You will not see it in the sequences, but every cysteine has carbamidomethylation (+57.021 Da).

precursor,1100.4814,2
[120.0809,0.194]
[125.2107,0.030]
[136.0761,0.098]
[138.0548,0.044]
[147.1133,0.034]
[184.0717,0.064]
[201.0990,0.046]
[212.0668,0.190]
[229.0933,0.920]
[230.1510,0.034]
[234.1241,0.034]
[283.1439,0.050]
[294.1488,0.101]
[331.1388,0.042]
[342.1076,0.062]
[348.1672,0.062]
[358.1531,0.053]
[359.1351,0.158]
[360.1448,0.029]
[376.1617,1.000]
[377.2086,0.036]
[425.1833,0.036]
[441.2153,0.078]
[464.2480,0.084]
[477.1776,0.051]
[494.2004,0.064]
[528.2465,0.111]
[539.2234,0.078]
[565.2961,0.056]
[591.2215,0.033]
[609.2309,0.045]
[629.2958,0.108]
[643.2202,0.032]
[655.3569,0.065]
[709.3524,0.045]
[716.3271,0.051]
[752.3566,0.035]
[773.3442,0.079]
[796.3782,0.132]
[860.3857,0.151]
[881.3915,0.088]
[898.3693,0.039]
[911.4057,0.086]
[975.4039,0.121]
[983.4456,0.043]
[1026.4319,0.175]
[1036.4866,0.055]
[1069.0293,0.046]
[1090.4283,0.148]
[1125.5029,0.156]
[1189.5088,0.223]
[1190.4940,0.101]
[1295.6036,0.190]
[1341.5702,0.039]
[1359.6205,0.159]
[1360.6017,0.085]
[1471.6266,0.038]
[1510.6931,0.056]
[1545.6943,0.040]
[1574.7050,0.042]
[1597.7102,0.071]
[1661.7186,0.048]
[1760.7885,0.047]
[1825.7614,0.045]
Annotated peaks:
120.0809  immonium F
136.0761  immonium Y
147.1133  y1
201.0990  a2
212.0668  b2-NH3
229.0933  b2
230.1510  y2-CH4SO
294.1488  y2
348.1672  a3
358.1531  b3-H2O
359.1351  b3-NH3
376.1617  b3
425.1833  int NFY
441.2153  y3
464.2480  y4-CH4SO
528.2465  y4
539.2234  b4
565.2961  y5-CH4SO
609.2309  b5-NH3
629.2958  y5
709.3524  y7-CH4SO
716.3271  y6
773.3442  y7
796.3782  y8-CH4SO
860.3857  y8
898.3693  b8
911.4057  y9-CH4SO
975.4039  y9
1026.4319  y10-CH4SO
1090.4283  y10
1125.5029  y11-CH4SO
1189.5088  y11
1295.6036  y13-CH4SO
1359.6205  y13
1510.6931  y15-CH4SO
1574.7050  y15
1661.7186  y16
1760.7885  y17-CH4SO
Call: NNFYSSQGIVDDSGSTSFM[Oxidation]K
Reliability: 99%
Other candidates: -
PTMs: oxidation on M19 | Monoisotopic mass: 2198.9426 Da | Precursor mass error: +2.6 ppm | Share of listed intensity explained: 80% | Backbone bonds with an ion: 17 of 19 | Taxon: Homo sapiens | Residues whose order the peaks leave open: S6-Q7

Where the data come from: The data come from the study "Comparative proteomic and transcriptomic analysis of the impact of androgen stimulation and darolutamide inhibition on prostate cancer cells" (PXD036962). The biological material was derived from Homo sapiens. Experimental condition: strain: VCaP; material: prostate cancer cell line. Proteolysis: trypsin. Fragmentation was carried out by HCD, with Q Exactive Plus as the instrument.